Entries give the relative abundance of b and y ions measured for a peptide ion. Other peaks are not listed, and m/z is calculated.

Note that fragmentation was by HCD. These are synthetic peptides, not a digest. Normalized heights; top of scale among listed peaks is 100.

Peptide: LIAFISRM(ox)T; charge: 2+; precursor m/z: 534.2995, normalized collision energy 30
<peaks>
- 120.066 (3) (y1)
- 227.175 (50) (b2)
- 298.213 (20) (b3)
- 312.163 (2) (y5^2+)
- 385.697 (2) (y6^2+)
- 423.202 (3) (y3)
- 445.281 (5) (b4)
- 510.234 (22) (y4)
- 623.318 (30) (y5)
- 770.387 (31) (y6)
- 801.498 (2) (b7)
- 841.424 (100) (y7)
- 954.508 (7) (y8)
</peaks>

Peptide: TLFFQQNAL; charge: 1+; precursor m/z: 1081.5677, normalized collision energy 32
<peaks>
- 203.139 (8) (y2)
- 215.139 (91) (b2)
- 317.182 (19) (y3)
- 362.207 (100) (b3)
- 445.241 (19) (y4)
- 509.276 (22) (b4)
- 637.334 (24) (b5)
- 765.393 (16) (b6)
- 950.473 (15) (b8)
</peaks>

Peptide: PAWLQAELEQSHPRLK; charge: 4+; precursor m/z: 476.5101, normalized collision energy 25
<peaks>
- 169.097 (3) (b2)
- 355.176 (23) (b3)
- 369.224 (3) (y6^2+)
- 369.880 (6) (y9^3+)
- 433.254 (9) (y7^2+)
- 436.574 (4) (y11^3+)
- 468.261 (34) (b4)
- 497.775 (35) (y8^2+)
- 513.351 (19) (y4)
- 554.317 (86) (y9^2+)
- 596.319 (19) (b5)
- 618.838 (58) (y10^2+)
- 654.357 (100) (y11^2+)
- 667.356 (12) (b6)
- 718.386 (2) (y12^2+)
- 737.442 (5) (y6)
- 796.399 (6) (b7)
- 865.500 (3) (y7)
</peaks>

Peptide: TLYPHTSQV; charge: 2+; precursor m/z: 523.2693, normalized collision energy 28
<peaks>
- 118.086 (7) (y1)
- 215.139 (70) (b2)
- 246.145 (2) (y2)
- 333.177 (4) (y3)
- 378.202 (6) (b3)
- 416.203 (7) (y7^2+)
- 434.225 (3) (y4)
- 464.730 (1) (b8^2+)
- 472.745 (1) (y8^2+)
- 571.283 (40) (y5)
- 612.314 (1) (b5)
- 668.336 (63) (y6)
- 713.362 (1) (b6)
- 800.394 (2) (b7)
- 831.400 (100) (y7)
- 928.452 (6) (b8)
- 944.484 (3) (y8)
</peaks>

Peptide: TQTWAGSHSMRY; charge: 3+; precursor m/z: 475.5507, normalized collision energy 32
<peaks>
- 182.081 (9) (y1)
- 230.114 (37) (b2)
- 331.161 (4) (b3)
- 338.182 (2) (y2)
- 347.160 (18) (y5^2+)
- 390.677 (9) (y6^2+)
- 419.187 (31) (y7^2+)
- 454.706 (54) (y8^2+)
- 469.223 (12) (y3)
- 517.241 (3) (b4)
- 547.745 (25) (y9^2+)
- 556.255 (56) (y4)
- 598.269 (23) (y10^2+)
- 693.314 (25) (y5)
- 780.346 (15) (y6)
- 837.367 (68) (y7)
- 908.404 (100) (y8)
- 1094.484 (6) (y9)
</peaks>

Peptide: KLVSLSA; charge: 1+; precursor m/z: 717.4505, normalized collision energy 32
<peaks>
- 177.087 (12) (y2)
- 242.186 (12) (b2)
- 290.171 (9) (y3)
- 341.255 (66) (b3)
- 377.203 (6) (y4)
- 428.287 (28) (b4)
- 476.271 (14) (y5)
- 541.371 (100) (b5)
- 628.403 (39) (b6)
</peaks>

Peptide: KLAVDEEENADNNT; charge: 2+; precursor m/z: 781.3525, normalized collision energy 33
<peaks>
- 120.066 (14) (y1)
- 234.108 (54) (y2)
- 242.186 (34) (b2)
- 313.223 (49) (b3)
- 348.151 (16) (y3)
- 393.206 (3) (b7^2+)
- 412.292 (100) (b4)
- 457.727 (4) (b8^2+)
- 463.178 (5) (y4)
- 514.748 (12) (b9^2+)
- 527.319 (66) (b5)
- 534.215 (3) (y5)
- 550.267 (14) (b10^2+)
- 607.780 (5) (b11^2+)
- 648.258 (3) (y6)
- 656.361 (36) (b6)
- 664.802 (11) (b12^2+)
- 721.823 (7) (b13^2+)
- 785.404 (53) (b7)
- 914.447 (55) (b8)
- 1028.490 (43) (b9)
- 1099.527 (37) (b10)
- 1214.554 (42) (b11)
- 1328.596 (16) (b12)
</peaks>

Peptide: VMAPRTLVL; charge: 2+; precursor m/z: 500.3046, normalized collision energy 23
<peaks>
- 132.102 (19) (y1)
- 231.116 (48) (b2)
- 231.170 (10) (y2)
- 302.153 (17) (b3)
- 349.732 (2) (y6^2+)
- 385.223 (9) (b7^2+)
- 434.757 (12) (b8^2+)
- 450.770 (5) (y8^2+)
- 656.355 (1) (b6)
- 698.456 (50) (y6)
- 769.493 (100) (y7)
- 868.507 (35) (b8)
- 900.534 (22) (y8)
</peaks>